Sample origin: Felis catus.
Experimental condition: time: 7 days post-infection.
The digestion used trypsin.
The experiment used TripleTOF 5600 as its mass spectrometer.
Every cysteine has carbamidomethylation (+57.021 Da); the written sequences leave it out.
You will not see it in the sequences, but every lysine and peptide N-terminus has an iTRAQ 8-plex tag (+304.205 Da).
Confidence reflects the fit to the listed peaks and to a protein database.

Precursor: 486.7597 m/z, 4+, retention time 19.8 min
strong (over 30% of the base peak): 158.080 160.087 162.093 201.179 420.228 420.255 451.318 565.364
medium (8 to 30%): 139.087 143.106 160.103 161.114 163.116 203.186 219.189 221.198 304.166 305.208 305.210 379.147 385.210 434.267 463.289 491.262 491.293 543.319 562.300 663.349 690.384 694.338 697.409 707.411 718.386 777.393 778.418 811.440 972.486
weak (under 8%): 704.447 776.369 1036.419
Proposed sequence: DAATNM[Oxidation]ENIVNK (confidence 0.90)
PTMs: oxidation on M6; Explained intensity: 18%; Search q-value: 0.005; Source protein: SAM domain-containing protein (SAMD9L, A0ABI7WMZ1); Taxon: Felis catus; Measured neutral mass: 1943.010 Da
Fragment ions:
cleaved tag 305.210
y1 451.318
a2 463.289
y2 565.364
b4 663.349
y10-H2O²⁺ 718.386
b5 777.393